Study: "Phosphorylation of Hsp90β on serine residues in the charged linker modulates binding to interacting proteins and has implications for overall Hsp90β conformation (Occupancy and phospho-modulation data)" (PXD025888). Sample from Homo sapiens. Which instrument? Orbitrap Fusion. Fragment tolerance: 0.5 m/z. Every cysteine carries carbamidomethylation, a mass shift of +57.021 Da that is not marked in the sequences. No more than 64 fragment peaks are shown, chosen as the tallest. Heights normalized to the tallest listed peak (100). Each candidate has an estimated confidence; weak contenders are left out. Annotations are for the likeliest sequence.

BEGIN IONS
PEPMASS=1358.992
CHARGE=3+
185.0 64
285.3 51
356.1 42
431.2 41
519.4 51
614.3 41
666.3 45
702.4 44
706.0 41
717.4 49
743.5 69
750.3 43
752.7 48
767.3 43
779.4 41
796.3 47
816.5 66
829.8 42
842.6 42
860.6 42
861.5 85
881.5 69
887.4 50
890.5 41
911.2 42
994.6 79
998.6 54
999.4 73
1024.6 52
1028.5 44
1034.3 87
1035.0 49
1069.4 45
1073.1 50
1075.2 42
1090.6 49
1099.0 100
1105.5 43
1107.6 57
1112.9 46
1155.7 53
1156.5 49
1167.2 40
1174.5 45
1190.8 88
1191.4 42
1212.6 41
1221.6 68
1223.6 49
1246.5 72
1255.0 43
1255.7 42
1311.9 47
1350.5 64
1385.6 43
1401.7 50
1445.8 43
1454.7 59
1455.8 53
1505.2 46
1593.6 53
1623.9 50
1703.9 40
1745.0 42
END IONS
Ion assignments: none made
Suggested sequence: unknown